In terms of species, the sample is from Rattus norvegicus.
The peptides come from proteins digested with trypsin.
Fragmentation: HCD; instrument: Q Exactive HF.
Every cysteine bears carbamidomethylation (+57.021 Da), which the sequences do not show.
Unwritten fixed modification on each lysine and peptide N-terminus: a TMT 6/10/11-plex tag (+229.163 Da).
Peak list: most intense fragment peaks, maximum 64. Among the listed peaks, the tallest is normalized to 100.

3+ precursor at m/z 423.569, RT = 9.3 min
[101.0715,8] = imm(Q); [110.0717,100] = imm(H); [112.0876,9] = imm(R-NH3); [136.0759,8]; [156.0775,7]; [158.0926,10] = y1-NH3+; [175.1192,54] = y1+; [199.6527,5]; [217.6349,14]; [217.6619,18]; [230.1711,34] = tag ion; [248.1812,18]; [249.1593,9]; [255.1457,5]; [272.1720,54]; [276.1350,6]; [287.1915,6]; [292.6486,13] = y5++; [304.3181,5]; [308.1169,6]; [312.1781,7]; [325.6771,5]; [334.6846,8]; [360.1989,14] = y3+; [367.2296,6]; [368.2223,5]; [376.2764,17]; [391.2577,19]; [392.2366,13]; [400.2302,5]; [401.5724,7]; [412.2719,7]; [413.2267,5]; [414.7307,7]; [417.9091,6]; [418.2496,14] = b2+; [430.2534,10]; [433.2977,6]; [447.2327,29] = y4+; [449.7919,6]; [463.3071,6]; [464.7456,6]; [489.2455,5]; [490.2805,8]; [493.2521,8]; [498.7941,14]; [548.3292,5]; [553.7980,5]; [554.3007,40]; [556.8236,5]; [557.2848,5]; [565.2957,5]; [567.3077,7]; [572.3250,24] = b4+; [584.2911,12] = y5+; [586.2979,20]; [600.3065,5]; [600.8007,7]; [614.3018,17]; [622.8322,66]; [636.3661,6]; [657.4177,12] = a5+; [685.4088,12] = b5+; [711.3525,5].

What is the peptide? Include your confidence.
  STPGLHSGQR 98%

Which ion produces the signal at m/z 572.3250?
Peak m/z 572.3250 -> b4+: the first 4 residues (STPG), charge 1+.

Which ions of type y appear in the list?
y1, y3, y4 and y5.

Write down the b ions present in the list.
b2, b4 and b5.